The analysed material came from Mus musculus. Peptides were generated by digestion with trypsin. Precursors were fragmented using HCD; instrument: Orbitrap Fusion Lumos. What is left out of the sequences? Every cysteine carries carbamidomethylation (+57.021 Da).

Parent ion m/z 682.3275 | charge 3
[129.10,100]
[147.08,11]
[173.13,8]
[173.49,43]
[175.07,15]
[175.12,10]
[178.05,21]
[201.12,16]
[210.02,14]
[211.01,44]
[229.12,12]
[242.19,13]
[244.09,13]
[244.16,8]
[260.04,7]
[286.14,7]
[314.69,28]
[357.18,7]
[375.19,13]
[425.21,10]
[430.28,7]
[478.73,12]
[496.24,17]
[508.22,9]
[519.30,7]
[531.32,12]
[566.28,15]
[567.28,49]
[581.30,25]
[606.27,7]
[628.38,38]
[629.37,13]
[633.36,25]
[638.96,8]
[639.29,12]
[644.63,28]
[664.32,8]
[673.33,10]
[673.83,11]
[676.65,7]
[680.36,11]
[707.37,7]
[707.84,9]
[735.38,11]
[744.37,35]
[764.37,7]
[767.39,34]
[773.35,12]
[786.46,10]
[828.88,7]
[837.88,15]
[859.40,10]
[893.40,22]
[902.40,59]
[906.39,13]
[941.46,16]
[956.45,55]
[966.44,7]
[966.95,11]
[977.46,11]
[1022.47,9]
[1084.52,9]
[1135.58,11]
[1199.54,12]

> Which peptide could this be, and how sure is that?
IKEEMSKDQPDYGVYSR, probability 0.99

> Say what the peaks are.
175.12 (y_1), 242.19 (b_2), 425.21 (y_3), 478.73 (y_8++), 581.30 (y_5), 644.63 (y_16+++), 664.32 (y_11++), 676.65 (prec-NH3+++), 707.84 (y_12++), 744.37 (y_6), 773.35 (y_13++), 828.88 (y_14-H2O++), 837.88 (y_14++), 859.40 (y_7), 893.40 (y_15-H2O++), 902.40 (y_15++), 956.45 (y_8), 966.44 (y_16++), 966.95 (y_16++ isotope), 1084.52 (y_9), 1199.54 (y_10)